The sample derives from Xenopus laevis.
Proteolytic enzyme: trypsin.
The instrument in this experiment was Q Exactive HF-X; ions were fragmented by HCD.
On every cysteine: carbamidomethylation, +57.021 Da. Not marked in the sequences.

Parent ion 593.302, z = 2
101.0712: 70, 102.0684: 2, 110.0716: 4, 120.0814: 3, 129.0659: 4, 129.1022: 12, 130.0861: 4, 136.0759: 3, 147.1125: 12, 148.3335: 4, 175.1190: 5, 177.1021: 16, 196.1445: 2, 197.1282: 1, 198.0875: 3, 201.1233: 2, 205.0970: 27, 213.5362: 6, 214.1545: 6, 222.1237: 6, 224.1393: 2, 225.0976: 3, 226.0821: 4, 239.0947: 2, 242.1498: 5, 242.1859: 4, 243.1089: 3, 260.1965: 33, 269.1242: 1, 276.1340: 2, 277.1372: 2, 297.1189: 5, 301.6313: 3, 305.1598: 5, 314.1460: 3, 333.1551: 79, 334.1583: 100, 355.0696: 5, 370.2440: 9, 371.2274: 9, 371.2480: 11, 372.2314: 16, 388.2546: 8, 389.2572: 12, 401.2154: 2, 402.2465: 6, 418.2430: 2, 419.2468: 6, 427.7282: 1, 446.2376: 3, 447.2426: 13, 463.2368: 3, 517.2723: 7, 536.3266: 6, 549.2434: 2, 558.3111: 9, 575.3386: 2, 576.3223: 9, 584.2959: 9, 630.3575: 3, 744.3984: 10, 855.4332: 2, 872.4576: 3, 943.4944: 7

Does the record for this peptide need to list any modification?
No reportable modification.

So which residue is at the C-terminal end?
That is arginine (R).

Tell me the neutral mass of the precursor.
1184.589 Da [(m/z − 1.00728) × 2].

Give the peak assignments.
- y1, 175.1190
- y3, 402.2465
- y4, 517.2723
- y5, 630.3575
- y6, 744.3984
- y7, 872.4576
- y8, 943.4944
- b2, 243.1089
- b3, 314.1460
- y7-NH3, 855.4332
- y7-H2O^2, 427.7282
- b2-H2O, 225.0976
- b2-NH3, 226.0821
- b3-NH3, 297.1189
- a1, 101.0712
- parent-H2O^2, 584.2959

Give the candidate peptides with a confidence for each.
QNAQNIDLNR
Chance of being right: 99%